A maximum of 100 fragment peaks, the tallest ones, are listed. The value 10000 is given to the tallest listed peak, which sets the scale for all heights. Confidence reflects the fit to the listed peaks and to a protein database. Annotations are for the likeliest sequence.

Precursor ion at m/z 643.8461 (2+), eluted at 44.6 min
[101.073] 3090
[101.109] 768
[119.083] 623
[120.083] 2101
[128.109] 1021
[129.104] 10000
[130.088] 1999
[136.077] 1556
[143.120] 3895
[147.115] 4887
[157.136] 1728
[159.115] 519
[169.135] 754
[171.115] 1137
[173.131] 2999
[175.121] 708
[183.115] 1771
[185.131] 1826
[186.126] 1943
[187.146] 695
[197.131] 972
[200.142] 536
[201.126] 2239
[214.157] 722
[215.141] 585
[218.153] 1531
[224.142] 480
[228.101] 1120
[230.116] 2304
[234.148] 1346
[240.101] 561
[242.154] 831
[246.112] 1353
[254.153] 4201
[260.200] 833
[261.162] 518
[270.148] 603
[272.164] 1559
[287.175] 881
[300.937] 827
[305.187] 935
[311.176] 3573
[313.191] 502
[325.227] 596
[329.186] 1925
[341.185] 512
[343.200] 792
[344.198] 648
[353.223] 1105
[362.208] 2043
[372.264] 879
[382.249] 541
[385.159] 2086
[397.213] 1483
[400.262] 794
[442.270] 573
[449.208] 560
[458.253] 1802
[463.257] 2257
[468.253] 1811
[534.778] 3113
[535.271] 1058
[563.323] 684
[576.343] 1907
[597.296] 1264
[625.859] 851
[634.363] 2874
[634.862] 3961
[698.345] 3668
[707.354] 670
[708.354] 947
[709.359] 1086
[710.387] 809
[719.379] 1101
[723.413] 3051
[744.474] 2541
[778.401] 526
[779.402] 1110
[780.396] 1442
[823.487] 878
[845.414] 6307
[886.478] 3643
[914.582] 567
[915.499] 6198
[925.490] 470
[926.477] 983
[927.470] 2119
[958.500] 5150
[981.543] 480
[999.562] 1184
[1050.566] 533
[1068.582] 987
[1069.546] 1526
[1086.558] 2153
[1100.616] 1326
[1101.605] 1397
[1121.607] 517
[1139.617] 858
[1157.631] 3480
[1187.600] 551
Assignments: imm(Q) (101.073), imm(K) (101.109), imm(F) (120.083), y1-H2O (129.104), y1-NH3 (130.088), imm(Y) (136.077), y1 (147.115), a2 (173.131), b2-H2O (183.115), b2 (201.126), y2 (234.148), b3-H2O (311.176), b3 (329.186), internal TQL (343.200), y3 (397.213), b4 (442.270), internal FTEA (449.208), y4 (468.253), y9-H2O^2+ (534.778), y9-NH3^2+ (535.271), y5 (597.296), y6 (698.345), y7 (845.414), y8 (958.500), y9 (1086.558), y10 (1187.600)
Best match: VTQLFTEAYSK
Match confidence: 99%
PTMs: none
Elemental formula: C59H91N13O19
Calculated monoisotopic mass: 1285.6554 Da
Matched intensity: 40%
Bonds covered: 10 of 10
Measured neutral mass: 1285.678 Da
Likely interfering peptide: KGTLYFLTGSAK (2+), giving b2 (186.126), y2 (218.153), b3 (287.175), y3 (305.187), y4 (362.208), b4 (400.262), y5 (463.257), b5 (563.323), y6 (576.343), y7 (723.413), y8 (886.478), y9 (999.562), b10 (1068.582), y10 (1100.616), b11 (1139.617), y11 (1157.631)

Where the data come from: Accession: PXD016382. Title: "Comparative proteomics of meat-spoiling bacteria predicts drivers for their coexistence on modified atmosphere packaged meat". For digestion, trypsin was used. Tandem mass spectra were obtained on Q Exactive HF-X by means of HCD fragmentation.